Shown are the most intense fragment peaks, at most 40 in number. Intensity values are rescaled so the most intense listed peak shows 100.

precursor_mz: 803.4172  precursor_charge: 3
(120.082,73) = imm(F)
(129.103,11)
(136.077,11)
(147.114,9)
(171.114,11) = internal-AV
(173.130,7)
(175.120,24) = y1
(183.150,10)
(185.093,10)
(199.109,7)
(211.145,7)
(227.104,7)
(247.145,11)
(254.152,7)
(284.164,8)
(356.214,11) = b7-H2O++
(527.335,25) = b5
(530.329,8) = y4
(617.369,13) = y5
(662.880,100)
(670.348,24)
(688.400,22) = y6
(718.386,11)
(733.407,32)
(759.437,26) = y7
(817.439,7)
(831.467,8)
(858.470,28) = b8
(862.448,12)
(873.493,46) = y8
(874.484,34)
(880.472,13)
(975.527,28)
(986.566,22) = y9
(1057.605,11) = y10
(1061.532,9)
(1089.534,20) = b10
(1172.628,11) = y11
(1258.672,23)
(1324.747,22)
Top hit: RVTAVTTEC[+57.0215]AFDALNAASLLER (prob. 99%)
Modified residues: carbamidomethylation on C9; Formula: C102H170N30O35S; Monoisotopic mass: 2407.2166 Da; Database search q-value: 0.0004; Observed mass: 2407.230 Da; Residues whose order the peaks leave open: R1-V5, T6-E8, C9-A10, L19-E21

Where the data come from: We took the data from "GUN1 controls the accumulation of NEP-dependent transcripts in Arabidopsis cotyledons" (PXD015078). The sample analysed here came from Arabidopsis thaliana. Protease: trypsin. The peptides were measured on Q Exactive.